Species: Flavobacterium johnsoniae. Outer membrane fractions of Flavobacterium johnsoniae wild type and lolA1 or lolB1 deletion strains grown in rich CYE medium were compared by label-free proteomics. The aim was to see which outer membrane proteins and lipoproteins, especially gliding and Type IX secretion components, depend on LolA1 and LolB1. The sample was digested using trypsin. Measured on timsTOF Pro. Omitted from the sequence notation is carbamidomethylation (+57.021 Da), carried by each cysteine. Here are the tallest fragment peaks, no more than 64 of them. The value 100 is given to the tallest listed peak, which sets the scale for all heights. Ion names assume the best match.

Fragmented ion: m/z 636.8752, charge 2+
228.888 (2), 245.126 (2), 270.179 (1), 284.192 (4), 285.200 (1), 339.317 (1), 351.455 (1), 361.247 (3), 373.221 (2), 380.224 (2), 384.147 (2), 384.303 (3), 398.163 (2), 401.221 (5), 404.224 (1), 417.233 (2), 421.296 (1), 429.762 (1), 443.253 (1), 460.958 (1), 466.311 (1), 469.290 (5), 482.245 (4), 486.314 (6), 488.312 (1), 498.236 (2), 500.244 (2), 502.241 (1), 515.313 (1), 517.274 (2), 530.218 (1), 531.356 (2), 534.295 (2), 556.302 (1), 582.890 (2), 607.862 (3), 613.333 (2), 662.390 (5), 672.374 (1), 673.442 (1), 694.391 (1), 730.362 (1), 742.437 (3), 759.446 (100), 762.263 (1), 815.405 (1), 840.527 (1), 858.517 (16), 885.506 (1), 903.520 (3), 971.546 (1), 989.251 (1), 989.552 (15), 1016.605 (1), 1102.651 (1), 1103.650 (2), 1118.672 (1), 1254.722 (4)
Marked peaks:
| m/z | ion |
|---|---|
| 361.25 | y3 |
| 531.36 | y5 |
| 662.39 | y6 |
| 759.45 | y7 |
| 380.22 | y7++ |
| 858.52 | y8 |
| 429.76 | y8++ |
| 989.55 | y9 |
| 1102.65 | y10 |
| 284.19 | b3 |
| 971.55 | y9-H2O |
Suggested sequence: GILMVPMGLTLK
Assignment confidence: firm
Mods: none
Explained intensity: 62%
Cleavages seen: 7 of 11
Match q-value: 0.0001